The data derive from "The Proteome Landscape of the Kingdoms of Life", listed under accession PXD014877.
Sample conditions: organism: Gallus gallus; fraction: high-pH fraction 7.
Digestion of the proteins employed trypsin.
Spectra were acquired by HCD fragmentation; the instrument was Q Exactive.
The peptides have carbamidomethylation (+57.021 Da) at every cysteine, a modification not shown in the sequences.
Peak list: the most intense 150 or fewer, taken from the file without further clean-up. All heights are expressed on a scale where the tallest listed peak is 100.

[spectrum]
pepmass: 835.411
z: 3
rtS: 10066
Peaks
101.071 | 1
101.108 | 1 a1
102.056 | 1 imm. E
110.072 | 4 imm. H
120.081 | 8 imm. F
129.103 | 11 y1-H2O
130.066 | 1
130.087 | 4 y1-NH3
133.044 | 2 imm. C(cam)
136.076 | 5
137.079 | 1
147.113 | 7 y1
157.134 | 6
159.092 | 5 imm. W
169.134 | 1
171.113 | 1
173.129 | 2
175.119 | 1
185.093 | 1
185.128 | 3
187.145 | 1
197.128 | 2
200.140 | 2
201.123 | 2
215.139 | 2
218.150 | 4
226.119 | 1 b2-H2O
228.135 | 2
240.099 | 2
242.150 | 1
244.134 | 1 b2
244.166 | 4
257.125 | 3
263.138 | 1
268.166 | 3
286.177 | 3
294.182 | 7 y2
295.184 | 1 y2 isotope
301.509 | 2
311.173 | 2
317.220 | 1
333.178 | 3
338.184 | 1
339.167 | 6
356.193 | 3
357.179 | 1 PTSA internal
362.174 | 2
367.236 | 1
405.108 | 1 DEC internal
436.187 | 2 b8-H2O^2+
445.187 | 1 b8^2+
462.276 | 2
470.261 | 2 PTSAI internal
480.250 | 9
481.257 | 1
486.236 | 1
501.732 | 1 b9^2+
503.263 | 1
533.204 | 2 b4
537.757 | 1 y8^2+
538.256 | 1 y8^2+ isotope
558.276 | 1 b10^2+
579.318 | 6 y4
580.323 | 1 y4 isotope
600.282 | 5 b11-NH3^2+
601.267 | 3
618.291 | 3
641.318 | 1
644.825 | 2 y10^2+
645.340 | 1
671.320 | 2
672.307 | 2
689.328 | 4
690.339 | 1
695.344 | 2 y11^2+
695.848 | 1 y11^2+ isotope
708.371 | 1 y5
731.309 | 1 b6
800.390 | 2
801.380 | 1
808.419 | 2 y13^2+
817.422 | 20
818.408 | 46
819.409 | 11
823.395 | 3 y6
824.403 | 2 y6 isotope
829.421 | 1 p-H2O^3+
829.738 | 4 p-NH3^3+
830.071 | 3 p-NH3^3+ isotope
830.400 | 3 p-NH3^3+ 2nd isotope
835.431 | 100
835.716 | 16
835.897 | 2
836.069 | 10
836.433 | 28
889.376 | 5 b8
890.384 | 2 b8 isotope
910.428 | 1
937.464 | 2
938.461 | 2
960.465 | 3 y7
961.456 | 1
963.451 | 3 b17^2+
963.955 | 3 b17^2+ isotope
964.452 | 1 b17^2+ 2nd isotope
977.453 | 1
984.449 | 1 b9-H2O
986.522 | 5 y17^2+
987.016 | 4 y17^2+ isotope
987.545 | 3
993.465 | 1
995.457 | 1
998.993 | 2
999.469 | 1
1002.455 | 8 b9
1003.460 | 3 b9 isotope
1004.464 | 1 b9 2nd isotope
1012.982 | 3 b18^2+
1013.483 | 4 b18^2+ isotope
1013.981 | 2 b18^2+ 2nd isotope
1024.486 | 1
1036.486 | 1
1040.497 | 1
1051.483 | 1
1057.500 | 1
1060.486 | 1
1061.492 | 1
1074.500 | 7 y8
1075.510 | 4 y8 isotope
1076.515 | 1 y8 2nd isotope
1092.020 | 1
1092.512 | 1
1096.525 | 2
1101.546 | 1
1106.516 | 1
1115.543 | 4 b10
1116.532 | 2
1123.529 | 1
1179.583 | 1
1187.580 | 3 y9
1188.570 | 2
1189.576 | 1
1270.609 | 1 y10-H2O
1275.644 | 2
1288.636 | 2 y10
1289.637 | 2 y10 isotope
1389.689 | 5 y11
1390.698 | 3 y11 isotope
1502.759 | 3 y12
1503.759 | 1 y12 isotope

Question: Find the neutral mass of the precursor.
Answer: 2503.211 Da, from (m/z − 1.00728) × 3.

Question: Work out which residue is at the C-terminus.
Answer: K, lysine.

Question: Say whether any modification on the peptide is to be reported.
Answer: No reportable modification.

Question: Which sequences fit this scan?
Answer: KDECPTSAIITTINHDEVWFK
Est. probability: 99%

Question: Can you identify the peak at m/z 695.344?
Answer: The signal at m/z 695.344 is annotated y11^2+: the last 11 residues (TTINHDEVWFK), charge 2+.

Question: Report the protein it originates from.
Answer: Breast cancer metastasis-suppressor 1-like protein (BRMS1L, Q5ZLL9, Gallus gallus), residues 277 to 297.